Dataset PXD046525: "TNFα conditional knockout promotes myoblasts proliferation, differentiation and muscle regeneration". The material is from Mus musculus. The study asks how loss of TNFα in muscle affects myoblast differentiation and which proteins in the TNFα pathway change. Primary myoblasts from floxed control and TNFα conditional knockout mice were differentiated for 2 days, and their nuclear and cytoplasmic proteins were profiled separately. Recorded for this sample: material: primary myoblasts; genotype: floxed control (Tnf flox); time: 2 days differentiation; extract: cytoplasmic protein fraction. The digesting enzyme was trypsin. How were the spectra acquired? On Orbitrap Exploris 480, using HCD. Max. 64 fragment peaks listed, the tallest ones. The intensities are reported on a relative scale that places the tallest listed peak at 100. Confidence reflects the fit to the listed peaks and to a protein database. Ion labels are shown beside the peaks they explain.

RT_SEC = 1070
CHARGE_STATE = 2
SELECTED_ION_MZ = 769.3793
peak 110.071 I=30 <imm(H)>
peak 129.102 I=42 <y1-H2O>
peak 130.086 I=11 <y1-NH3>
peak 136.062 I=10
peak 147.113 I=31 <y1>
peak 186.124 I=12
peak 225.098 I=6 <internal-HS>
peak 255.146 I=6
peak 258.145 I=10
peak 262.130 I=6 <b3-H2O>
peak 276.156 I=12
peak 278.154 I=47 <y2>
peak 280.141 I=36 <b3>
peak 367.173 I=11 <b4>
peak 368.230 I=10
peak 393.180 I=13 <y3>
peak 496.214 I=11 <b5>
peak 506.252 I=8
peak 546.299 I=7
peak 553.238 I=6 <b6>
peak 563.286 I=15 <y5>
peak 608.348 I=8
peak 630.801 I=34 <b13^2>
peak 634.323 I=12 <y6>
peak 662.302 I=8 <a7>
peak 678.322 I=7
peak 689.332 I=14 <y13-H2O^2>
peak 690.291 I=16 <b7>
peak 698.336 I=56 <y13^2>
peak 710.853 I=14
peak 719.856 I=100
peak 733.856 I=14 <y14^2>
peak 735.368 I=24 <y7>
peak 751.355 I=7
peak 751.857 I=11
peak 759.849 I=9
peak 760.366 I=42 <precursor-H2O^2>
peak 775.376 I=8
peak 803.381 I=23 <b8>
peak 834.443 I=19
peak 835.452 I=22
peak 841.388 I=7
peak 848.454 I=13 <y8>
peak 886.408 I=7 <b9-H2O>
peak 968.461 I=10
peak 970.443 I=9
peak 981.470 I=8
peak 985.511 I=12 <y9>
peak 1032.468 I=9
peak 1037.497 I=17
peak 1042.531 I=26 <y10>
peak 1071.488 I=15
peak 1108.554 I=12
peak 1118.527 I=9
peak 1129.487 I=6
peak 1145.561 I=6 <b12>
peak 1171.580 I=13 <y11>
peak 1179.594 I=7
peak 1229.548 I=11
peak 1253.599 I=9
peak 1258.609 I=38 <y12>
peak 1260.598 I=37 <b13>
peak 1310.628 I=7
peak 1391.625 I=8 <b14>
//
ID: AAHSEGHITAGLDMK
Reliability: 0.99
Monoisotopic mass: 1536.7355 Da
Error: +5.6 ppm
Share of listed intensity explained: 62%
Taxon: Mus musculus
Observed mass: 1536.744 Da
Residues the ladder does not order: G11-L12